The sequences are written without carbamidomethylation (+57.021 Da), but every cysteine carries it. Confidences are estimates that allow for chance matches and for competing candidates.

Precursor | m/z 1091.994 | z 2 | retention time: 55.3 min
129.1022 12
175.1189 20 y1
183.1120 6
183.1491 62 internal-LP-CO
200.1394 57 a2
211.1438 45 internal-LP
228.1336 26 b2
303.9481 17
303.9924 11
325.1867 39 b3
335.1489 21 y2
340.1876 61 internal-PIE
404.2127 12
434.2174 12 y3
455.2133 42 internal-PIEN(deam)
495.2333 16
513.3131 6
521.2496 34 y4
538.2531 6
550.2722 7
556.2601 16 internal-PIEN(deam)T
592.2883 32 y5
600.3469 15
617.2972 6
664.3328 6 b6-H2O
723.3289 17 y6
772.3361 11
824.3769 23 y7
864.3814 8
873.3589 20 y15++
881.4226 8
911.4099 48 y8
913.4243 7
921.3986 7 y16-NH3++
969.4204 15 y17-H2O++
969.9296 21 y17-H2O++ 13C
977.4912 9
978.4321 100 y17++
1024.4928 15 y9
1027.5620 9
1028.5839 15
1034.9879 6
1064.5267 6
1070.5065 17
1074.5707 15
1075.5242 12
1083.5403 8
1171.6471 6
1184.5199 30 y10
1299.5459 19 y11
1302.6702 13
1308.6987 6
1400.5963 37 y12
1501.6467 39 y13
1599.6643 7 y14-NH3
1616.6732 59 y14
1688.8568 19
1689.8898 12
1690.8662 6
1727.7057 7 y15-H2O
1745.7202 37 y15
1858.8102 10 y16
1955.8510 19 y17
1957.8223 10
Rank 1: NLPIEN(deam)TTDCLSTMASVCR - 99%
Modified residues: deamidation on N6
Matched intensity: 76%
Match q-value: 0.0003
Observed mass: 2181.973 Da
Order taken from the database: N1-L2

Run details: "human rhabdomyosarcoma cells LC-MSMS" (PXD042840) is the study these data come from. Species: Homo sapiens. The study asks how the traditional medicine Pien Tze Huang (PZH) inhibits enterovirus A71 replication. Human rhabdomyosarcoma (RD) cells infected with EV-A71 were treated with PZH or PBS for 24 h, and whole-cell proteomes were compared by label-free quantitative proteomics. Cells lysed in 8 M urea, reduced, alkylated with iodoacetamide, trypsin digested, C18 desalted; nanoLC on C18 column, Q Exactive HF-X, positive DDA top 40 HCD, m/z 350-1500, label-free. Recorded for this sample: run type: blank. Proteolysis was carried out with trypsin. Fragmentation mode: HCD.